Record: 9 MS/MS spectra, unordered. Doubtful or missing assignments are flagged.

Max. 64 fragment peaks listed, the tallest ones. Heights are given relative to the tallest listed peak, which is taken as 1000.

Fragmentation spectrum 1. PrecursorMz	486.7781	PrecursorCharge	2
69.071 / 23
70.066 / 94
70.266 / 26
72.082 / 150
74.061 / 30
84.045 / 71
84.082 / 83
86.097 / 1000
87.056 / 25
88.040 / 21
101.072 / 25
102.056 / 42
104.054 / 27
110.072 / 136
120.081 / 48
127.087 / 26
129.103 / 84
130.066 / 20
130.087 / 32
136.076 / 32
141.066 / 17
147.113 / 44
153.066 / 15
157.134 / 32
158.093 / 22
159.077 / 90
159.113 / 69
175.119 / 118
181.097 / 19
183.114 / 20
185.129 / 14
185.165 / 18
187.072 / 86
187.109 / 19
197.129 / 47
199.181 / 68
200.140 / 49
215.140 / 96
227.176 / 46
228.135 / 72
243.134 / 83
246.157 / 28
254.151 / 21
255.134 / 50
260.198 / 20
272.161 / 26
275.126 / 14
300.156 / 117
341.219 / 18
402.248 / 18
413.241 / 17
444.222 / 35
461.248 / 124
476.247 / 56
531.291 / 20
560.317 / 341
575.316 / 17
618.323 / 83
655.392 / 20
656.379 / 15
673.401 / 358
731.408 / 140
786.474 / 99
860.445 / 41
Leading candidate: N[Deamidated]AILVNTAR
Confidence in the match: 98%
PTMs: deamidation on N1
Formula: C41H73N13O14
Calculated monoisotopic mass: 971.5400 Da
Error: +1.7 ppm
What each peak is: 72.082 (immonium V); 74.061 (immonium T); 86.097 (immonium L/I); 87.056 (immonium N); 88.040 (a1); 157.134 (int(AI-CO)); 158.093 (y1-NH3); 159.077 (a2); 175.119 (y1); 185.129 (int(AI)); 187.072 (b2); 199.181 (int(IL-CO)); 227.176 (int(IL)); 246.157 (y2); 272.161 (a3); 300.156 (b3); 413.241 (b4); 444.222 (y4-NH3); 461.248 (y4); 560.317 (y5); 655.392 (y6-H2O); 656.379 (y6-NH3); 673.401 (y6)

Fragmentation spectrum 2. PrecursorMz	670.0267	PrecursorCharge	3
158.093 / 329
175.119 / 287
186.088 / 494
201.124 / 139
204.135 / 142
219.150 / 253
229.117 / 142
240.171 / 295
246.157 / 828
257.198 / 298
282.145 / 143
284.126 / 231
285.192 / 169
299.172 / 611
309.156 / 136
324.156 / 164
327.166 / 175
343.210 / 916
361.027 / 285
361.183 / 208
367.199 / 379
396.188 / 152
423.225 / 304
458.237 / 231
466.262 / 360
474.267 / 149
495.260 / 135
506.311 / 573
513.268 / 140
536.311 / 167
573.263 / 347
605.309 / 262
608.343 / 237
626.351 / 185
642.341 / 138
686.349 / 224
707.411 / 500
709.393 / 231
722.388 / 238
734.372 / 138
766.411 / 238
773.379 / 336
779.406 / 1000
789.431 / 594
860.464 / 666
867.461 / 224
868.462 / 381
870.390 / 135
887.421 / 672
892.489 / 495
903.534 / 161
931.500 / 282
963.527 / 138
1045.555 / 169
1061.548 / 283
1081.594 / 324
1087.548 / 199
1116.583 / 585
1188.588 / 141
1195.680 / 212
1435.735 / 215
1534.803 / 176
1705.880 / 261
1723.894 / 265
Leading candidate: HVGVLPADAANALGTFIN[Deamidated]AR
Confidence in the match: 99%
PTMs: deamidation on N18
Formula: C89H142N26O27
Calculated monoisotopic mass: 2007.0538 Da
Error: +2.2 ppm
What each peak is: 158.093 (y1-NH3); 175.119 (y1); 246.157 (y2); 284.126 (int(PAD)); 299.172 (int(NAL)); 361.183 (y3); 474.267 (y4); 506.311 (b5); 722.388 (y6); 779.406 (y7); 789.431 (b8); 860.464 (b9); 892.489 (y8); 931.500 (b10); 963.527 (y9); 1045.555 (b11); 1116.583 (b12); 1534.803 (b16)

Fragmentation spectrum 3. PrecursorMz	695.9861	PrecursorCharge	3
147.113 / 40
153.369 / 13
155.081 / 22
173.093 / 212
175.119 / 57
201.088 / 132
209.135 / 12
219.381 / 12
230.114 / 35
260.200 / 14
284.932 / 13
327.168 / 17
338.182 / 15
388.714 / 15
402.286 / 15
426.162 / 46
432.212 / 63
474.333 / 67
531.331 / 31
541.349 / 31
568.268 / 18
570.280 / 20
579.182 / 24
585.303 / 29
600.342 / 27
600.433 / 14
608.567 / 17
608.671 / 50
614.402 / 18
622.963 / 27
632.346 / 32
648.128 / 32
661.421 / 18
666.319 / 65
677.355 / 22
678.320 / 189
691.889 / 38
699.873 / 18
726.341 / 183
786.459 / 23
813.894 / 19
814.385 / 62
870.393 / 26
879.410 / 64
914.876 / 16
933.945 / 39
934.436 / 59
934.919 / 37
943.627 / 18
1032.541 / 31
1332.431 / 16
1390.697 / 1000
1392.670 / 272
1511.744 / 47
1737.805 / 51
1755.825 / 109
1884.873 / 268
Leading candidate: AEEEDDNLHEEKDEVRK at M+1
Confidence in the match: 99%
PTMs: none
Formula: C84H133N25O37
Calculated monoisotopic mass: 2083.9294 Da
What each peak is: 147.113 (y1); 173.093 (a2); 201.088 (b2); 402.286 (y3); 531.331 (y4); 585.303 (y9^2); 813.894 (y13^2); 934.436 (y15-NH3^2); 1032.541 (y8); 1511.744 (y12); 1737.805 (y14-H2O); 1755.825 (y14); 1884.873 (y15)

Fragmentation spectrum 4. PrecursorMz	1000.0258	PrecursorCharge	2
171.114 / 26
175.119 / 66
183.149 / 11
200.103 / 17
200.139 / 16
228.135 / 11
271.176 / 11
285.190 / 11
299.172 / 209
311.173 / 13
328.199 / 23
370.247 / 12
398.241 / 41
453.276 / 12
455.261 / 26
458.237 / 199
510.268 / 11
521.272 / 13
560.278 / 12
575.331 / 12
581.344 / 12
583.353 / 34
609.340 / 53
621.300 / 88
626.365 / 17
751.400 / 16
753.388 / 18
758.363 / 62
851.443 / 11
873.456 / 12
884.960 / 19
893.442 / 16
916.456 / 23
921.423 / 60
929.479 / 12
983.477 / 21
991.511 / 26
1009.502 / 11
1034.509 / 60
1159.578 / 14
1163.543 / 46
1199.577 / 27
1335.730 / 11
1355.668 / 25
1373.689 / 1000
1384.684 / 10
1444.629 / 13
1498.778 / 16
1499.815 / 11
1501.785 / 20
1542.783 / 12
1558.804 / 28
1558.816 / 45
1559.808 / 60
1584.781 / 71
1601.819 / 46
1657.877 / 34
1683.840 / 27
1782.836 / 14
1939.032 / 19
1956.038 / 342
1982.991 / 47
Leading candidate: VAQVGK[Carbamyl]PLELYHYPADR
Confidence in the match: 90%
PTMs: carbamylation on K6
Formula: C91H139N25O26
Calculated monoisotopic mass: 1998.0323 Da
Error: +2.4 ppm
What each peak is: 171.114 (b2); 175.119 (y1); 200.103 (int(AQ)); 200.139 (int(QV-CO)); 228.135 (int(QV)); 271.176 (a3); 299.172 (b3); 328.199 (int(VGK[Carbamyl])); 370.247 (a4); 398.241 (b4); 455.261 (b5); 458.237 (y4); 609.340 (b6-NH3); 621.300 (y5); 626.365 (b6); 758.363 (y6); 921.423 (y7); 991.511 (precursor-NH3^2); 1034.509 (y8); 1163.543 (y9); 1355.668 (y11-H2O); 1373.689 (y11); 1584.781 (y13-NH3); 1601.819 (y13); 1683.840 (y14-NH3)

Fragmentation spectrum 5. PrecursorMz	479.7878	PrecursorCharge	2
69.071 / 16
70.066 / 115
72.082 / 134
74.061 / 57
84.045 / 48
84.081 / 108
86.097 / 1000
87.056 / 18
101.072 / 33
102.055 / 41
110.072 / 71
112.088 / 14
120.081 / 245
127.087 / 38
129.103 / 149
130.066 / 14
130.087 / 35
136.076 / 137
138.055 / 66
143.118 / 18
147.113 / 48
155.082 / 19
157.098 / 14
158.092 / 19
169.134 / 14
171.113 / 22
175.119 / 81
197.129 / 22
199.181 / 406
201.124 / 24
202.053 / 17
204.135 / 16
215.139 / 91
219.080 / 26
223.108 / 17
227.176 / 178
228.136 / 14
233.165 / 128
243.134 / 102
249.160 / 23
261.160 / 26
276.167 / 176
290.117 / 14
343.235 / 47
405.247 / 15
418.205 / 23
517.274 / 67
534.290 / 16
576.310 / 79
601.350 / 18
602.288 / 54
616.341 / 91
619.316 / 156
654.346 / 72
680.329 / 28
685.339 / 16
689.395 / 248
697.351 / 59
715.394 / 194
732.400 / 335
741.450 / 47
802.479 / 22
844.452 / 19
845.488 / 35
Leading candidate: IIIGK[Carbamyl]DTR
Confidence in the match: 90%
PTMs: carbamylation on K5
Formula: C41H75N13O13
Calculated monoisotopic mass: 957.5607 Da
Error: +0.3 ppm
What each peak is: 74.061 (immonium T); 86.097 (immonium L/I); 112.088 (immonium R-NH3); 143.118 (int(IG-CO)); 158.092 (y1-NH3); 171.113 (int(IG)); 175.119 (y1); 199.181 (a2); 227.176 (b2); 276.167 (y2); 602.288 (y5-NH3); 619.316 (y5); 732.400 (y6); 845.488 (y7)

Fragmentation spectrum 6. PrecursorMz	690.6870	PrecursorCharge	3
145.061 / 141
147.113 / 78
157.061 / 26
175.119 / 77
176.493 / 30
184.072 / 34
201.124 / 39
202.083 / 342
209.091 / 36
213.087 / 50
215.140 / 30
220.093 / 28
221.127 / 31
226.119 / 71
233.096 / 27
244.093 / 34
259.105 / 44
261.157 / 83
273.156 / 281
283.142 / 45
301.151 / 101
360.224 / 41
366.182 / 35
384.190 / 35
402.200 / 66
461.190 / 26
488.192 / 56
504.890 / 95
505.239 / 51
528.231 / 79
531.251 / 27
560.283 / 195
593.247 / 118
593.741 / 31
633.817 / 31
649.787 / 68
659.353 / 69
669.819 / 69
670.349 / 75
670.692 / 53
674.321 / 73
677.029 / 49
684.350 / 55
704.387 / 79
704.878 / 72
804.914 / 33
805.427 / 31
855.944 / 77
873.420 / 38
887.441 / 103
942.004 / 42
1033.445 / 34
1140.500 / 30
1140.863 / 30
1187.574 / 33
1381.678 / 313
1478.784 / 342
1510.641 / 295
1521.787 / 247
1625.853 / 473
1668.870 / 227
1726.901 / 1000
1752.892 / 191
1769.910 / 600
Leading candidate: SGGVTFAARPQDHSQK[Carbamyl]VNK
Confidence in the match: 70%
What each peak is: 145.061 (b2); 147.113 (y1); 184.072 (b3-H2O); 202.083 (b3); 261.157 (y2); 273.156 (a4); 283.142 (b4-H2O); 301.151 (b4); 360.224 (y3); 384.190 (b5-H2O); 402.200 (b5); 531.251 (b6-H2O); 1187.574 (b12); 1521.787 (y13); 1668.870 (y14); 1752.892 (y15-NH3); 1769.910 (y15)

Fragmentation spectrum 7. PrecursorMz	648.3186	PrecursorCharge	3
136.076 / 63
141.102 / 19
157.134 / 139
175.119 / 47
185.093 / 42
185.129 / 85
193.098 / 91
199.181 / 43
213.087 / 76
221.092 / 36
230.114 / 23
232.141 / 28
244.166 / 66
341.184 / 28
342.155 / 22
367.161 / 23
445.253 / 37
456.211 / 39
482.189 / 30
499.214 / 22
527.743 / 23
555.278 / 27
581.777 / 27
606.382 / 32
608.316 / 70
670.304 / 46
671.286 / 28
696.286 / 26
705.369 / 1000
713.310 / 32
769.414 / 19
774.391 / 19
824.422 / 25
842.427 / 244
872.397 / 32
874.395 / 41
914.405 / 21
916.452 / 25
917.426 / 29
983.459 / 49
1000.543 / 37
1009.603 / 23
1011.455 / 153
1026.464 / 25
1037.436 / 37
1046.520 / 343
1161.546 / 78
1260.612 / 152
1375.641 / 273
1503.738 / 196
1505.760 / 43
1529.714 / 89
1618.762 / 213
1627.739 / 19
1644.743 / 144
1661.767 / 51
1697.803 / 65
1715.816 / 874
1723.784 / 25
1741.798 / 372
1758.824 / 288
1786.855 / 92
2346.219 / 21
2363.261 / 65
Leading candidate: IAPDK[Carbamyl]DVDGFHPYNVGR
Confidence in the match: 90%
PTMs: carbamylation on K5
Formula: C86H127N25O27
Calculated monoisotopic mass: 1941.9333 Da
Error: +0.3 ppm
What each peak is: 136.076 (immonium Y); 157.134 (a2); 175.119 (y1); 185.093 (int(PD-CO)); 185.129 (b2); 213.087 (int(PD)); 232.141 (y2); 342.155 (int(GFH)); 445.253 (y4); 499.214 (int(PDK[Carbamyl]D)); 608.316 (y5); 705.369 (y6); 713.310 (int(PDK[Carbamyl]DVD)); 842.427 (y7); 1046.520 (y9); 1161.546 (y10); 1260.612 (y11); 1375.641 (y12); 1529.714 (y13-NH3); 1644.743 (y14-NH3); 1661.767 (y14); 1741.798 (y15-NH3); 1758.824 (y15)

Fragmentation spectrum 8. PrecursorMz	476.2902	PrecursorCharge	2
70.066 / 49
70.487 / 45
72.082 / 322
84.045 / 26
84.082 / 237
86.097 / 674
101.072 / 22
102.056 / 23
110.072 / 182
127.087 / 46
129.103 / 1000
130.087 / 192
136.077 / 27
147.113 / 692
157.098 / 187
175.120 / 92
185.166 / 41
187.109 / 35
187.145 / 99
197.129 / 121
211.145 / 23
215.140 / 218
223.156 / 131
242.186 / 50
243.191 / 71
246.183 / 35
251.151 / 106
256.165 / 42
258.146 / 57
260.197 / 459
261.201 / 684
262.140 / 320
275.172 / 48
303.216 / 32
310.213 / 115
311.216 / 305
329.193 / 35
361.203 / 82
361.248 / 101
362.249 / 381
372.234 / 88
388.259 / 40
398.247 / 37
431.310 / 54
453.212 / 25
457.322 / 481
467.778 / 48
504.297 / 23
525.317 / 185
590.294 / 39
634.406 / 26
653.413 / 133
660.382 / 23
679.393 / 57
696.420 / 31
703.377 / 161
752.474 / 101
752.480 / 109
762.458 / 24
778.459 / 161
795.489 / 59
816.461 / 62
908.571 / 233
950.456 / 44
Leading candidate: GVVK[Carbamyl]HLQK
Confidence in the match: 90%
PTMs: carbamylation on K4
Formula: C42H74N14O11
Calculated monoisotopic mass: 950.5661 Da
Error: -0.3 ppm
What each peak is: 72.082 (immonium V); 84.045 (immonium Q-NH3); 84.082 (immonium K-NH3); 86.097 (immonium L/I); 101.072 (immonium Q); 110.072 (immonium H); 129.103 (a2); 130.087 (y1-NH3); 147.113 (y1); 157.098 (b2); 223.156 (int(HL-CO)); 251.151 (int(HL)); 256.165 (b3); 258.146 (y2-NH3); 275.172 (y2); 388.259 (y3); 398.247 (y6^2); 467.778 (precursor-NH3^2); 525.317 (y4); 660.382 (b6-NH3); 679.393 (y5-NH3); 696.420 (y5); 778.459 (y6-NH3); 795.489 (y6)

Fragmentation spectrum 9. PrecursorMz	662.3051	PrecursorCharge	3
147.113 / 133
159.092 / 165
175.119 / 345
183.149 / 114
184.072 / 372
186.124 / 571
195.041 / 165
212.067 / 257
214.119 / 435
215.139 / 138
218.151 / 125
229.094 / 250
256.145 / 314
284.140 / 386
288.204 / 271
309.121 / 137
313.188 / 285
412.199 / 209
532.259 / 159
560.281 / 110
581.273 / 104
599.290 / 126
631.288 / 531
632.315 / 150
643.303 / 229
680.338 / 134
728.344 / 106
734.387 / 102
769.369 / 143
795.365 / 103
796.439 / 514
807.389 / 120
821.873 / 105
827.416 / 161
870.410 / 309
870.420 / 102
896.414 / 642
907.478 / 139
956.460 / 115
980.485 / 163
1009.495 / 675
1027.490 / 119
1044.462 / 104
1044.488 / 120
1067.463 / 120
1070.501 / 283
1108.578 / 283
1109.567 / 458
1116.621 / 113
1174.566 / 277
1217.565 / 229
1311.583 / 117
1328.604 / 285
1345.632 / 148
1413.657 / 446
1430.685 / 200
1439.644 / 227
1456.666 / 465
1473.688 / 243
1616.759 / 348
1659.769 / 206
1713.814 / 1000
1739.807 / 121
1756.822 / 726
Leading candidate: NNPWQQFAETHNK[Carbamyl]GDR
Confidence in the match: 85%
PTMs: carbamylation on K13
Formula: C84H121N29O28
Calculated monoisotopic mass: 1983.8936 Da
Error: -0.1 ppm
What each peak is: 159.092 (immonium W); 175.119 (y1); 212.067 (b2-NH3); 229.094 (b2); 309.121 (b3-NH3); 412.199 (int(PWQ)); 632.315 (y5); 728.344 (y12-H2O^2); 769.369 (y6); 821.873 (y13-NH3^2); 870.420 (y7); 1070.501 (y9); 1217.565 (y10); 1328.604 (y11-NH3); 1345.632 (y11); 1456.666 (y12-NH3); 1473.688 (y12); 1659.769 (y13); 1739.807 (y14-NH3); 1756.822 (y14)

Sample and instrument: The sample was obtained from Enterobacter cloacae. The peptides result from digestion with trypsin. Analysis was carried out on Q Exactive Plus. These are deconvoluted peaks, so an ion of higher charge, the precursor included, can appear at its 1+ m/z.